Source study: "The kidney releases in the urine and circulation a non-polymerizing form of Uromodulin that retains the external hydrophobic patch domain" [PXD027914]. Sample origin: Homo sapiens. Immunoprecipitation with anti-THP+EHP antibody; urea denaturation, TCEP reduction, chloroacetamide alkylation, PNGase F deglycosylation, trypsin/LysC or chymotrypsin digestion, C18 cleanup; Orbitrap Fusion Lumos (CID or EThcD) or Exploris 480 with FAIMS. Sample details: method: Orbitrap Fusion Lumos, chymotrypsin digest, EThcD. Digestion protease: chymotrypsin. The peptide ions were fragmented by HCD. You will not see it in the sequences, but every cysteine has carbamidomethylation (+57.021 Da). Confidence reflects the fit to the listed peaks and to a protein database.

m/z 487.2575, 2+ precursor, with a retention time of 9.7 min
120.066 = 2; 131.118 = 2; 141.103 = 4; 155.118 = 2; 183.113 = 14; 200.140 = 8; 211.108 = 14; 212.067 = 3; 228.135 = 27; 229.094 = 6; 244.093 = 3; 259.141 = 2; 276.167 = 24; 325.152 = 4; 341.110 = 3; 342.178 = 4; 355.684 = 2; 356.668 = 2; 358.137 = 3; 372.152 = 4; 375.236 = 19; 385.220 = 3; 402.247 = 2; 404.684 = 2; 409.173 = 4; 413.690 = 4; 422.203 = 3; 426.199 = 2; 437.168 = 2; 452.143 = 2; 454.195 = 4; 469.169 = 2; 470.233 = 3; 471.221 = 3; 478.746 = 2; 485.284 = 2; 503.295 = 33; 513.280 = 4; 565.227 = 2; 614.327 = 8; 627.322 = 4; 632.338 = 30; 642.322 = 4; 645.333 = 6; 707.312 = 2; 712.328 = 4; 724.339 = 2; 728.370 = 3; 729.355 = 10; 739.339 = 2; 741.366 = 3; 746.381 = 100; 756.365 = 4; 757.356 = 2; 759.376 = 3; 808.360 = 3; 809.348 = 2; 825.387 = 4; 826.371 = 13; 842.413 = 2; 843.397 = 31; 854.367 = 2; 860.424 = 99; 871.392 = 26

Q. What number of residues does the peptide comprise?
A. It has 8 residues.

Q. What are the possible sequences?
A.
1. INNEQVRT - firm, 99%

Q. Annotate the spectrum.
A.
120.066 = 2 y1+; 131.118 = 2 ?; 141.103 = 4 ?; 155.118 = 2 ?; 183.113 = 14 ?; 200.140 = 8 a2+; 211.108 = 14 b2-NH3+; 212.067 = 3 ?; 228.135 = 27 b2+; 229.094 = 6 internal NN; 244.093 = 3 internal NE; 259.141 = 2 y2-NH3+; 276.167 = 24 y2+; 325.152 = 4 b3-NH3+; 341.110 = 3 ?; 342.178 = 4 b3+; 355.684 = 2 ?; 356.668 = 2 ?; 358.137 = 3 internal NNE; 372.152 = 4 internal NEQ; 375.236 = 19 y3+; 385.220 = 3 ?; 402.247 = 2 ?; 404.684 = 2 ?; 409.173 = 4 ?; 413.690 = 4 ?; 422.203 = 3 y7-NH3++; 426.199 = 2 ?; 437.168 = 2 ?; 452.143 = 2 ?; 454.195 = 4 b4-NH3+; 469.169 = 2 ?; 470.233 = 3 ?; 471.221 = 3 b4+; 478.746 = 2 prec-NH3++; 485.284 = 2 y4-H2O+; 503.295 = 33 y4+; 513.280 = 4 internal EQVR; 565.227 = 2 ?; 614.327 = 8 y5-H2O+; 627.322 = 4 ?; 632.338 = 30 y5+; 642.322 = 4 ?; 645.333 = 6 ?; 707.312 = 2 ?; 712.328 = 4 ?; 724.339 = 2 ?; 728.370 = 3 y6-H2O+; 729.355 = 10 y6-NH3+; 739.339 = 2 ?; 741.366 = 3 ?; 746.381 = 100 y6+; 756.365 = 4 ?; 757.356 = 2 ?; 759.376 = 3 ?; 808.360 = 3 ?; 809.348 = 2 ?; 825.387 = 4 ?; 826.371 = 13 ?; 842.413 = 2 y7-H2O+; 843.397 = 31 y7-NH3+; 854.367 = 2 ?; 860.424 = 99 y7+; 871.392 = 26 ?

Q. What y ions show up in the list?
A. y1, y2, y3, y4, y5, y6 and y7.

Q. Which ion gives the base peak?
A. The identity of the m/z 746.381 peak is y6+: the last 6 residues (NEQVRT), charge 1+.

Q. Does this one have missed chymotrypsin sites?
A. None.

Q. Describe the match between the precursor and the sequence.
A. The error is +1.6 ppm, given a calculated m/z of 487.2567.